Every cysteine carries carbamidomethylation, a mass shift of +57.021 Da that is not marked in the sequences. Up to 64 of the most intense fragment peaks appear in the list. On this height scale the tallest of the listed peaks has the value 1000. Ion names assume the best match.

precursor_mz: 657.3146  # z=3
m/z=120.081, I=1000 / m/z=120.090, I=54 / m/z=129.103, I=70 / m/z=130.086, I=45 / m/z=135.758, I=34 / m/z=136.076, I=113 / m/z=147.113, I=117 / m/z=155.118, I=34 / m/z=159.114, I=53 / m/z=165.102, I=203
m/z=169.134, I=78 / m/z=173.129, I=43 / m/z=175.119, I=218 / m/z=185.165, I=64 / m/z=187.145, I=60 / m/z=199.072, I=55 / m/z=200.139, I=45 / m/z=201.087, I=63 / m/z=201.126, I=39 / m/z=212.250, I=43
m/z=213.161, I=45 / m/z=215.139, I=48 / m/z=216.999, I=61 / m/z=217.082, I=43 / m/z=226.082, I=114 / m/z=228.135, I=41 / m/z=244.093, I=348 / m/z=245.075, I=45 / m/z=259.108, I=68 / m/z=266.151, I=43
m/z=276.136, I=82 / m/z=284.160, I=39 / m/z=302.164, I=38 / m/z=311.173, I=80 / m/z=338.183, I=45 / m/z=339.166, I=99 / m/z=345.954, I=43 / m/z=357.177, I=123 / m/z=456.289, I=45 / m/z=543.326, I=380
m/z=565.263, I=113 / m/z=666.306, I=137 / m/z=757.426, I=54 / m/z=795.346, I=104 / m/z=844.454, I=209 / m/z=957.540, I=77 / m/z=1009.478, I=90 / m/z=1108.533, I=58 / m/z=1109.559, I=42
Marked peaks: 175.12 -> y1 +R; 565.26 -> y5; 666.31 -> y6 +T; 795.35 -> y7 +E; 1009.48 -> y9 +TL; 1108.53 -> y10 +V; 276.14 -> b2 +FQ; 259.11 -> b2-NH3; 338.18 -> int. HTV; 120.08 -> immonium F; 136.08 -> immonium Y
Peptide call: FQYGQHTVTLETGMMAR
Conf.: very likely, 90%
Elemental formula: C85H132N24O26S2; Error: +1.7 ppm; Bond coverage: 7 of 16; Precursor neutral mass: 1968.922 Da

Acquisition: Species listed for the study: Candida albicans and Proteus mirabilis HI4320. Recorded for this sample: strain: HI4320; medium: KBM cell culture medium; treatment: none (unconditioned medium); time: 5 h. Peptides were generated by digestion with trypsin. Data acquired on Q Exactive HF.